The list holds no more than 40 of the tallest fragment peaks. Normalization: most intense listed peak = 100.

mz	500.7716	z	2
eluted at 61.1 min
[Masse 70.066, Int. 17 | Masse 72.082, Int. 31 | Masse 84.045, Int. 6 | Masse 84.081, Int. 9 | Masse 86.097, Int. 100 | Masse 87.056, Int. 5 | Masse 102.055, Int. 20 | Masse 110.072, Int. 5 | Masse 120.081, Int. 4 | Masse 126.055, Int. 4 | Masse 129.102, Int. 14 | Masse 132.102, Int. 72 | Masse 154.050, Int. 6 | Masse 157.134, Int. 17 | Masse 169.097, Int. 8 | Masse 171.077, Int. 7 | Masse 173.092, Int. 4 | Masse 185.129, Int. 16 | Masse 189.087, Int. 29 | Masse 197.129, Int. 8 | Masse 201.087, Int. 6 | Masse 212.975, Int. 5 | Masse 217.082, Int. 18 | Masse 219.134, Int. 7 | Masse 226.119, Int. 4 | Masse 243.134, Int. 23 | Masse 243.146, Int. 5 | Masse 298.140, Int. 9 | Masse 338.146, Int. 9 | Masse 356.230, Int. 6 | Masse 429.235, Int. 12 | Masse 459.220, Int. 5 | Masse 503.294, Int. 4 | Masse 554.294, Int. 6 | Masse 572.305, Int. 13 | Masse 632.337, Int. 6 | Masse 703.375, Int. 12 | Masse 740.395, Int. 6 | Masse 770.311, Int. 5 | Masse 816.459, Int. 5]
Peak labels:
132.102  y1 +L
429.235  y4 +PAE
217.082  b2 +SE
459.220  b4 +NK
572.305  b5 +L
740.395  b7 +PA
243.134  y2-H2O
554.294  b5-H2O
189.087  a2
169.097  internal-PA
173.092  internal-AE-CO
201.087  internal-AE
243.146  internal-NK
298.140  internal-PAE
356.230  internal-NKL
70.066  imm(P)
84.045  imm(E-H2O)
84.081  imm(K-NH3)
86.097  imm(L/I)
87.056  imm(N)
102.055  imm(E)
Top candidate: SENKLPAEL
Certainty: 99%
Modifications: none; Chemical formula: C43H73N11O16; Calculated monoisotopic mass: 999.5237 Da; Cleavages seen: 5 of 8; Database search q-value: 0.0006; From protein: DNA repair nuclease/redox regulator APEX1 (APEX1, P27695); Taxon: Homo sapiens; Residues whose order the peaks leave open: S1-E2, N3-K4, P6-A7

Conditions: Source species: Homo sapiens. Conditions of this sample: strain: HAP1; material: cultured cells; extract: HLA class I immunopeptides (W6/32 immunoprecipitation). The samples were not digested with a protease. Instrument and fragmentation method: Q Exactive HF, HCD.